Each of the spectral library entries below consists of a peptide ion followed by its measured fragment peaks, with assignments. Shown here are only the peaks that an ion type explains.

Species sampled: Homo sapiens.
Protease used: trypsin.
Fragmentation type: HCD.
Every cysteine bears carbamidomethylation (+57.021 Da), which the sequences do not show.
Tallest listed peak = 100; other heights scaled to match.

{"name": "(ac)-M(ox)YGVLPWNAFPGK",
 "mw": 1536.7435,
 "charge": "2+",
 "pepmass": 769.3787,
 "mz": [104.05, 120.08, 129.10, 130.09, 136.08, 147.11, 155.08, 159.09, 162.06, 183.15, 186.09, 190.05, 204.13, 211.14, 221.09, 256.14, 283.18, 284.14, 301.13, 301.19, 320.16, 333.16, 353.12, 372.17, 398.18, 410.14, 448.25, 458.74, 469.22, 509.21, 519.29, 616.29, 633.34, 819.41, 916.47, 1029.55],
 "int": [4.4, 13.3, 12.5, 4.8, 86.6, 8.6, 2.8, 3.7, 4.8, 3.9, 2.4, 3.6, 12.7, 4.3, 15.9, 7.9, 2.6, 12.8, 2.4, 52.6, 6.2, 3.6, 49.7, 2.7, 18.6, 100.0, 13.3, 4.6, 25.9, 12.8, 2.8, 15.0, 4.9, 2.9, 20.2, 8.8],
 "ann": ["immonium M", "immonium F", "y(1)-H2O", "y(1)-NH3", "immonium Y", "y(1)", "internal PG", "immonium W", "a(1)", "internal LP-CO", "internal NA", "b(1)", "y(2)", "internal LP", "internal YG", "internal PW-CO", "y(3)-H2O", "internal PW", "internal WN", "y(3)", "internal YGV", "internal NAF", "b(2)", "internal WNA", "internal PWN", "b(3)", "y(4)", "y(8)²⁺", "internal PWNA", "b(4)", "y(5)", "internal PWNAF", "y(6)", "y(7)", "y(8)", "y(9)"]}
How sure: 0.99

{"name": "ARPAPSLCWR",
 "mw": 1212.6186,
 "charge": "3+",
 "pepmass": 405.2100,
 "mz": [141.10, 158.09, 169.10, 175.12, 211.12, 228.15, 344.17, 361.20, 368.24, 396.24, 521.23, 552.33, 562.31, 580.32, 665.42, 675.40, 693.41, 721.35],
 "int": [10.4, 3.0, 8.7, 33.5, 28.4, 16.5, 2.7, 34.0, 20.4, 100.0, 27.0, 4.1, 33.7, 35.3, 3.5, 3.4, 3.1, 3.9],
 "ann": ["internal PA-CO", "y(1)-NH3", "internal PA", "y(1)", "b(2)-NH3", "b(2)", "y(2)-NH3", "y(2)", "a(4)", "b(4)", "y(3)", "a(6)", "b(6)-H2O", "b(6)", "a(7)", "b(7)-H2O", "b(7)", "y(5)"]}
How sure: 0.90

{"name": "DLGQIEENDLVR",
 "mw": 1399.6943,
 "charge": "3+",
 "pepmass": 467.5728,
 "mz": [102.06, 158.09, 175.12, 201.12, 229.12, 274.19, 286.14, 299.17, 387.27, 396.19, 414.20, 502.30, 616.34, 745.38, 874.42, 987.50],
 "int": [52.6, 5.7, 75.7, 100.0, 41.6, 32.2, 9.3, 11.3, 33.5, 5.2, 16.5, 20.4, 27.8, 24.7, 13.6, 12.2],
 "ann": ["immonium E", "y(1)-NH3", "y(1)", "a(2)", "b(2)", "y(2)", "b(3)", "internal LGQ", "y(3)", "b(4)-H2O", "b(4)", "y(4)", "y(5)", "y(6)", "y(7)", "y(8)"]}
How sure: 0.99